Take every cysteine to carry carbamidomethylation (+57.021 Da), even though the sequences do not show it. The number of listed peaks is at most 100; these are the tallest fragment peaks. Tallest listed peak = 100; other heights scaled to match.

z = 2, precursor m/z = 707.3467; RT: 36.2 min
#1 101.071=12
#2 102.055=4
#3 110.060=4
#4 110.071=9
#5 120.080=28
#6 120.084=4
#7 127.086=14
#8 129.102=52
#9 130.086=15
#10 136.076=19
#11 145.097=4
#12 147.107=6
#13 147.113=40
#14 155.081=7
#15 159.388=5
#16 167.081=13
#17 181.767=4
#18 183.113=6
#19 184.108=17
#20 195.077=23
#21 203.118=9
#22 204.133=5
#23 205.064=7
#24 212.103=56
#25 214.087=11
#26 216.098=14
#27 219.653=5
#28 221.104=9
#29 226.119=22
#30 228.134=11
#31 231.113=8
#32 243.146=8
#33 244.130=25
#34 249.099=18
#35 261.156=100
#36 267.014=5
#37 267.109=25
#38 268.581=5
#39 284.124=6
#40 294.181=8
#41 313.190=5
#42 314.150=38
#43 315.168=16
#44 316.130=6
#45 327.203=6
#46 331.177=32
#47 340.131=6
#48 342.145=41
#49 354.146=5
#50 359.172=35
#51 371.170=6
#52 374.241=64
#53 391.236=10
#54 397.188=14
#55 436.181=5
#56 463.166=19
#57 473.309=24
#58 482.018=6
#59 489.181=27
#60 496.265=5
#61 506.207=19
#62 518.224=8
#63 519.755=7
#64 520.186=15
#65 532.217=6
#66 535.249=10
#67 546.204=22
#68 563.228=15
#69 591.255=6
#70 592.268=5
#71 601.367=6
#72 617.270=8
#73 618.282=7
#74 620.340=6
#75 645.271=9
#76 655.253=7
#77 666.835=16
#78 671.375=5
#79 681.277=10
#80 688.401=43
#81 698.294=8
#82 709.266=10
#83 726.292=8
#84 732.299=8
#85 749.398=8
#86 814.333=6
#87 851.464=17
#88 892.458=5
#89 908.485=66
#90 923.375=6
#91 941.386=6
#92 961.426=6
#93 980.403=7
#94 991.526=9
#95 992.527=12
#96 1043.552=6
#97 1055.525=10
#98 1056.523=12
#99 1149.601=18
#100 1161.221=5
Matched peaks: 147.11 = y1; 261.16 = y2; 374.24 = y3; 473.31 = y4; 601.37 = y5; 688.40 = y6; 851.46 = y7; 908.49 = y8; 1055.53 = y9; 155.08 = b1; 212.10 = b2; 359.17 = b3; 506.21 = b4; 563.23 = b5; 726.29 = b6; 941.39 = b8; 129.10 = y1-H2O; 130.09 = y1-NH3; 243.15 = y2-H2O; 244.13 = y2-NH3; 671.38 = y6-NH3; 991.53 = y9-CH4SO; 519.76 = y9-NH3²⁺; 195.08 = b2-NH3; 342.15 = b3-NH3; 489.18 = b4-NH3; 546.20 = b5-NH3; 709.27 = b6-NH3; 923.38 = b8-H2O; 127.09 = a1; 184.11 = a2; 331.18 = a3; 698.29 = a6; 205.06 = int. M(+15.99)G; 216.10 = int. SQ; 228.13 = int. QV; 315.17 = int. SQV; 327.20 = int. VIN; 436.18 = int. GYSQ; 101.07 = immonium Q; 120.08 = immonium F; 136.08 = immonium Y; 1056.52 = y9+i
What it could be:
  (+26.02)-QGFM(+15.99)GYSQVINK (very likely)
Bond coverage: 11 of 11
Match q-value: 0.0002
Observed mass: 1412.679 Da
Order not shown by the fragments: none

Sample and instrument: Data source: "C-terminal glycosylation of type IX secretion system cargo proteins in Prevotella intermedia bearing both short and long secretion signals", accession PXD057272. Species of origin: Prevotella intermedia ATCC 25611 = DSM 20706. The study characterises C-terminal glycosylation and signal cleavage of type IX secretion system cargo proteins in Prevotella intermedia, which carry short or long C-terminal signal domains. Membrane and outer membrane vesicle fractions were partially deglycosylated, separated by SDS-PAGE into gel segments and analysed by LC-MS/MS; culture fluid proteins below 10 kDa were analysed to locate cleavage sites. Experimental condition: strain: ATCC 25611; medium: brain-heart infusion and tryptic soy broth with hemin, vitamin K and cysteine; time: 24 h growth. Enzyme used for proteolysis: trypsin. The experiment used Orbitrap Fusion Lumos as its mass spectrometer.